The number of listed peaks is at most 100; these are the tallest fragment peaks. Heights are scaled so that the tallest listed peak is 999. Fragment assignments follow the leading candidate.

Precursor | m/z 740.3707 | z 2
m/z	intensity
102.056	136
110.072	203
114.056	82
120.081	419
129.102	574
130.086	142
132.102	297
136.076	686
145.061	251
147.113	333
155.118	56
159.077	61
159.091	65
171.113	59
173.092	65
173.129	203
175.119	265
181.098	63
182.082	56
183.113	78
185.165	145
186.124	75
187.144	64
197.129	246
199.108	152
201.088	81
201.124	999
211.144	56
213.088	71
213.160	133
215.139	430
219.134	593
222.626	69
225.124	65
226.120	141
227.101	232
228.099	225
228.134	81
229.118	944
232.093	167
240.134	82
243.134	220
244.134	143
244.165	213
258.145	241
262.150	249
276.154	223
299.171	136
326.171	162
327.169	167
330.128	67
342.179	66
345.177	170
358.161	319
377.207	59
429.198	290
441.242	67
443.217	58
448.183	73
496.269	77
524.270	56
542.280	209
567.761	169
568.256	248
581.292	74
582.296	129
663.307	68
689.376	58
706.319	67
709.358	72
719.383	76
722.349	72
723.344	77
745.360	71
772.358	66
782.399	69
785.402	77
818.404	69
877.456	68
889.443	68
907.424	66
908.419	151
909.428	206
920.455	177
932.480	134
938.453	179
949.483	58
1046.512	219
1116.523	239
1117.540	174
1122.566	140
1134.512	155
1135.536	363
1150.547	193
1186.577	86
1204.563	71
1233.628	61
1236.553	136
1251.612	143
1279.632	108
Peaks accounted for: 102.056 [Imm-E]; 120.081 [Imm-F]; 132.102 [y1]; 201.124 [a2]; 219.134 [y2]; 229.118 [b2]; 232.093 [int. SGS]; 258.145 [y3-H2O]; 276.154 [y3]; 330.128 [int. EEA]; 345.177 [y4-H2O]; 358.161 [b3]; 429.198 [b4]; 448.183 [int. DFNA]; 524.270 [b5-H2O]; 542.280 [b5]; 785.402 [b7]; 920.455 [y9-H2O]; 932.480 [b8]; 938.453 [y9]; 1046.512 [b9]; 1117.540 [b10]; 1122.566 [y11]; 1186.577 [b11-H2O]; 1204.563 [b11]; 1233.628 [y12-H2O]; 1251.612 [y12]
Candidate sequences:
#1 VEEALKDFNASGSL [very high, 99%]
Modifications: none
Chemical formula: C64H102N16O24
Monoisotopic mass: 1478.7253 Da
Precursor mass error: +1.1 ppm
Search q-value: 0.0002
Taxon: Sordaria macrospora
Order not fixed by the main ion series: V1-E2, K6-D7

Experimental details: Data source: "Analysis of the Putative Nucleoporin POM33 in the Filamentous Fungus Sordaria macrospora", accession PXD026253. Species: Sordaria macrospora. Sample details: material: mycelium; medium: biomalt maize medium (BMM), liquid; time: 3 days growth; extract: anti-TagRFP-T pulldown, in-gel tryptic digest. The proteins were cleaved with trypsin. What were the spectra measured on? Q Exactive HF. Note that fragments of known charge are reported as if singly charged.